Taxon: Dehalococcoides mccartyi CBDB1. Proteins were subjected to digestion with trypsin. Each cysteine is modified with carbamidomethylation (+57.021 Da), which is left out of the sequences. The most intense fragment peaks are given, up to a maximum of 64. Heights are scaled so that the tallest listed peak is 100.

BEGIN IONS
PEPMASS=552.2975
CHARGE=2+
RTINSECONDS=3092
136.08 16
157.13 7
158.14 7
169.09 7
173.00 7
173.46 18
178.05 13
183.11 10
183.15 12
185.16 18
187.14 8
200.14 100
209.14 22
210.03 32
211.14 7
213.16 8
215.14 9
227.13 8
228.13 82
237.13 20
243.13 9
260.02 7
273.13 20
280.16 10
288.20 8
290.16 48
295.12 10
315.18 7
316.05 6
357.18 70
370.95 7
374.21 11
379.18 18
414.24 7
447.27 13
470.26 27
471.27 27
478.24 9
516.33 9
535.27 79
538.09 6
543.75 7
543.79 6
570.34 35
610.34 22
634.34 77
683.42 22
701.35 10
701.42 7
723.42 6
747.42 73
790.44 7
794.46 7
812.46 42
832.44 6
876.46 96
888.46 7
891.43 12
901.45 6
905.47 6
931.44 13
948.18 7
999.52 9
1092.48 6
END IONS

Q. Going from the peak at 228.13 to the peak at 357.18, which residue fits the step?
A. The peaks are 129.05 apart, matching glutamate (E) with residue mass 129.04.

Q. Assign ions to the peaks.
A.
ion	m/z
int IV-28	185.16
a_2	200.14
int IV	213.16
int LE-28	215.14
b_2	228.13
int LE	243.13
y_3-64	315.18
b_3	357.18
y_3	379.18
b_4	470.26
y_5-64	471.27
y_4	478.24
y_5	535.27
parent-17^2	543.79
y_6-64	570.34
y_6	634.34
y_7-64	683.42
y_7	747.42
y_8-64	812.46
y_8	876.46

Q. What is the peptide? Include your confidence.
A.
1. NLEIVGVGM(ox)R (99%)

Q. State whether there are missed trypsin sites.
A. No missed cleavages.

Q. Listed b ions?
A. b2, b3 and b4.

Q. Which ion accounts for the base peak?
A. The peak at m/z 200.14 belongs to a_2, i.e. the first 2 residues (NL), charge 1+, minus CO.

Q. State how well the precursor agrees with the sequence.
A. The deviation from the calculated m/z of 552.2975 is 0.0 ppm.